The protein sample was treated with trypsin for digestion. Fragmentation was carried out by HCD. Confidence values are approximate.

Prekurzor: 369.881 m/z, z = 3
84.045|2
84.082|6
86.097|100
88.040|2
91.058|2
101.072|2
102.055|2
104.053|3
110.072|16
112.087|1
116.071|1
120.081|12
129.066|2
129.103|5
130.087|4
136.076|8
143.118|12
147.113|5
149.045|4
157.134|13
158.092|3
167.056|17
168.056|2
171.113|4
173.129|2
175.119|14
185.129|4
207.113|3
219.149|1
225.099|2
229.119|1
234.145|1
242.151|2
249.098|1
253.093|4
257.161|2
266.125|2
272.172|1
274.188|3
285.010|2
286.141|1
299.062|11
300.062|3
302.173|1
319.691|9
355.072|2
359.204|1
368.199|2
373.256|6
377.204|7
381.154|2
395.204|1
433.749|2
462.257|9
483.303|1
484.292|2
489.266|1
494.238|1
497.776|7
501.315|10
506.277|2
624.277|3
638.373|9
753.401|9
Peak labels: y1 175.119, y2 274.188, y3 373.256, y4 501.315, y5 638.373, y5^2 319.691, y6 753.401, y6^2 377.204, y7^2 433.749, y8^2 462.257, y9^2 497.776, b2 185.129, b3 242.151, y1-17 158.092, y2-17 257.161, y4-18 483.303, y4-17 484.292, y9-17^2 489.266, a2 157.134, int(AG) 129.066, int(GI-28) 143.118, int(GI) 171.113, int(DH-28) 225.099, int(ID) 229.119, int(DH) 253.093, int(HQ) 266.125, int(GID) 286.141, int(DHQ) 381.154, int(IDHQ) 494.238, immonium Q-17 84.045, immonium L/I 86.097, immonium D 88.040, immonium Q 101.072, immonium H 110.072, immonium R-17 112.087
Putative peptide: LAGIDHQVVR [99%]
Modifications: none
Calculated mass: 1106.6196 Da
Backbone bonds with an ion: 9 of 9
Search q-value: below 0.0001
Neutral mass: 1106.621 Da
Order taken from the database: none